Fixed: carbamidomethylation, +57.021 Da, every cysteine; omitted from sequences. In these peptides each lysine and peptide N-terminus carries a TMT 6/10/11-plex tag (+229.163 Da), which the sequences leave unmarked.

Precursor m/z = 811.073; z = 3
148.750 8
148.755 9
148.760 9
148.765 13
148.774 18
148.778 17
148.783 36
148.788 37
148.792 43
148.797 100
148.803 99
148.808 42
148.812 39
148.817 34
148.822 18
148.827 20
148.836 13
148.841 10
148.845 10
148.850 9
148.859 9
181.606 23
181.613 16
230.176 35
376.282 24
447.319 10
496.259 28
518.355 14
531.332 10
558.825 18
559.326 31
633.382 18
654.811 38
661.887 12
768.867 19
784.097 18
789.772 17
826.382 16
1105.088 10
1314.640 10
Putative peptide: YRPETDMADLDN(+0.98)FDAAK (90%) or YRPETDMADLDNFDAAK selected as M+1 (5%)
A deamidated peptide is hard to tell from a heavier isotope of the unmodified one.
Modifications: deamidation on N12; Chemical formula: C100[13C]8H165N23[15N]2O36S; Bonds covered: 8 of 16; Source protein: Lysine--tRNA ligase, heat inducible (lysU, P0A8N6); Residues: 336-352; Protein's organism: Escherichia coli; Observed mass: 2430.197 Da
Explained peaks, assuming the first:
654.811: b9 2+
496.259: b6 2+
376.282: y1
768.867: b11 2+
633.382: y4
826.382: b12 2+
518.355: y3
531.332: b2-H2O
447.319: y2

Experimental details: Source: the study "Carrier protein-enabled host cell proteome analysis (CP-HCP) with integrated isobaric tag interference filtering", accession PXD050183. In terms of species, the sample is from Escherichia coli. The sample: strain: DH5-alpha; material: cell lysate digest; medium: LB broth. Digested with trypsin. Instrument = Orbitrap Fusion; fragmentation = HCD.